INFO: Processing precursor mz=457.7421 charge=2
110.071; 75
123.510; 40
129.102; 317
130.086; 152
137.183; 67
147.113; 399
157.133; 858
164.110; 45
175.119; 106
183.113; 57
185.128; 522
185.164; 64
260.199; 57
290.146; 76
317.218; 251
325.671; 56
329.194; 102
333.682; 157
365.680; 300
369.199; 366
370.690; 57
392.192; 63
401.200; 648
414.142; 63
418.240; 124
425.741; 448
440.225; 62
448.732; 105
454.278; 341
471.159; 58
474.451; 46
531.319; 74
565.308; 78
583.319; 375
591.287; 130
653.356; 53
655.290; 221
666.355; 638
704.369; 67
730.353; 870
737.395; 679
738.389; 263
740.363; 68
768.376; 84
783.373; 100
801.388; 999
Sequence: LAM[Oxidation]EHGLK (confidence 0.99)
Formula: C39H67N11O12S
Error: +0.6 ppm
Share of listed intensity explained: 87%
Bonds covered: 7 of 7
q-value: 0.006
Organism: Eubacterium maltosivorans
Annotation:
* 801.388 = y7
* 730.353 = y6
* 157.133 = a2
* 737.395 = y7-CH4SO
* 401.200 = y7++
* 666.355 = y6-CH4SO
* 185.128 = b2
* 425.741 = prec-CH4SO++
* 147.113 = y1
* 583.319 = y5
* 369.199 = y7-CH4SO++
* 454.278 = y4
* 129.102 = y1-H2O
* 365.680 = y6++
* 317.218 = y3
* 655.290 = b6
* 333.682 = y6-CH4SO++
* 130.086 = y1-NH3
* 591.287 = b6-CH4SO
* 448.732 = prec-H2O++
* 783.373 = y7-H2O
* 768.376 = b7
* 565.308 = y5-H2O
* 110.071 = imm(H)
* 704.369 = b7-CH4SO
* 414.142 = int M[Oxidation]EH
* 392.192 = y7-H2O++
* 260.199 = y2

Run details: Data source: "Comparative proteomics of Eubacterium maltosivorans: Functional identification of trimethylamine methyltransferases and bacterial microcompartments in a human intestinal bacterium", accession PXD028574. Source organism: Eubacterium maltosivorans. Conditions of this sample: material: cells; medium: basal medium with 2.5 g/L peptone and 2.5 g/L yeast extract; time: late exponential phase. Cleavage enzyme: trypsin. The spectra come from Orbitrap Exploris 480, and fragmentation was by HCD.